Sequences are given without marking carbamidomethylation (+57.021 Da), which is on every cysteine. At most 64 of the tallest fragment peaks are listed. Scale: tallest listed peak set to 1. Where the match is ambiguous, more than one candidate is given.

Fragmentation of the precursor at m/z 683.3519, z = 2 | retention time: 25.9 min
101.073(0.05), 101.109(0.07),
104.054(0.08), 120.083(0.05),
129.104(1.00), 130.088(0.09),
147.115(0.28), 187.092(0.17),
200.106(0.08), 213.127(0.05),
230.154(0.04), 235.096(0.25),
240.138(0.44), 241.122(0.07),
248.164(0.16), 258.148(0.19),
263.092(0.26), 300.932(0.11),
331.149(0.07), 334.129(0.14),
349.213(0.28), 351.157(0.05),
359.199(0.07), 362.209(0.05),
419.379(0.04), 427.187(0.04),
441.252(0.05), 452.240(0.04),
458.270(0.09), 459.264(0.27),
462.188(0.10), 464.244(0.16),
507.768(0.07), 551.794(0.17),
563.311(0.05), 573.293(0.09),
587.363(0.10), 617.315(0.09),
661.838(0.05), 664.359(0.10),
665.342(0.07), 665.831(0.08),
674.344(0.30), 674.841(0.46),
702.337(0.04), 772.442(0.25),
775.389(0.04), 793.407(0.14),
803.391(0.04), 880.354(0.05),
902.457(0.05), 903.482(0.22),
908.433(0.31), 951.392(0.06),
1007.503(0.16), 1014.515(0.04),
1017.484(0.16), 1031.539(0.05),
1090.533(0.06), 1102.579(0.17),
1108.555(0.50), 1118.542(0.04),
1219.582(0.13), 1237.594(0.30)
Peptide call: KETVDETVDTTK (99%)
Modifications: none; Chemical formula: C56H96N14O25; Calculated monoisotopic mass: 1364.6671 Da; Precursor mass error: +16.2 ppm; Bond coverage: 11 of 11; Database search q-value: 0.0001; Order taken from the database: none
Peak annotations: 147.115 = y1; 248.164 = y2; 349.213 = y3; 464.244 = y4; 563.311 = y5; 664.359 = y6; 793.407 = y7; 908.433 = y8; 1007.503 = y9; 1108.555 = y10; 1237.594 = y11; 258.148 = b2; 359.199 = b3; 458.270 = b4; 573.293 = b5; 702.337 = b6; 803.391 = b7; 902.457 = b8; 1017.484 = b9; 1118.542 = b10; 1219.582 = b11; 129.104 = y1-H2O; 130.088 = y1-NH3; 775.389 = y7-H2O; 1090.533 = y10-H2O; 240.138 = b2-H2O; 241.122 = b2-NH3; 101.109 = a1; 230.154 = a2; 674.344 = parent-H2O²⁺; 674.841 = parent-NH3²⁺

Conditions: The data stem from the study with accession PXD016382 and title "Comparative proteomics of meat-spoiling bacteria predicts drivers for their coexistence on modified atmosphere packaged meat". Proteolysis was carried out with trypsin. For these measurements the instrument was Q Exactive HF-X and fragmentation was done by HCD.